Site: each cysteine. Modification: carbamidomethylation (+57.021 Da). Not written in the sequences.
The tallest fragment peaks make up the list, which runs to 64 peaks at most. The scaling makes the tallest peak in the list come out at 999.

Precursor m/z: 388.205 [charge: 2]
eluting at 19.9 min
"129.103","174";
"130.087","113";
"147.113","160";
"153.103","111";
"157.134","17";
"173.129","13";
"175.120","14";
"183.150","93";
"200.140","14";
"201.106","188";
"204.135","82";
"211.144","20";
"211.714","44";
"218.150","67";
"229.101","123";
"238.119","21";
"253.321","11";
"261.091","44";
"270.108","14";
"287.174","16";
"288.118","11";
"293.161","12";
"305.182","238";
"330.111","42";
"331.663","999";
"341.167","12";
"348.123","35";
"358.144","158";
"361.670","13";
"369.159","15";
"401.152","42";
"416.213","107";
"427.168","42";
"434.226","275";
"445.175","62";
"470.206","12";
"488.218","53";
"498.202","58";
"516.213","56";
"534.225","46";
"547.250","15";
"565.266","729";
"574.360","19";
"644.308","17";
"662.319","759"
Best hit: LPMESAK
Assignment confidence: 99%
Elemental formula: C33H58N8O11S | Calculated mass: 774.3946 Da | Backbone bonds with an ion: 6 of 6 | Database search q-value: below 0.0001 | Protein match: DNA-directed RNA polymerase subunit beta' (rpoC, Q57CP9) | Position in protein: 1118-1124 | Organism: Brucella abortus | Stretches of unproven order: none
Explained peaks:
| m/z | ion |
|---|---|
| 129.103 | y1-H2O |
| 130.087 | y1-NH3 |
| 147.113 | y1 |
| 183.150 | a2 |
| 200.140 | y2-H2O |
| 201.106 | internal PM-CO |
| 211.144 | b2 |
| 218.150 | y2 |
| 229.101 | internal PM |
| 261.091 | internal ME |
| 270.108 | internal ESA-H2O |
| 287.174 | y3-H2O |
| 288.118 | internal ESA |
| 305.182 | y3 |
| 330.111 | internal MES-H2O |
| 331.663 | y6^2 |
| 348.123 | internal MES |
| 358.144 | internal PME |
| 416.213 | y4-H2O |
| 434.226 | y4 |
| 445.175 | internal PMES |
| 516.213 | internal PMESA |
| 547.250 | y5-H2O |
| 565.266 | y5 |
| 644.308 | y6-H2O |
| 662.319 | y6 |

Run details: Taxonomy: Brucella abortus. Sample details: strain: 104-M; material: cells. Proteins were proteolysed with trypsin. MS used: Q Exactive.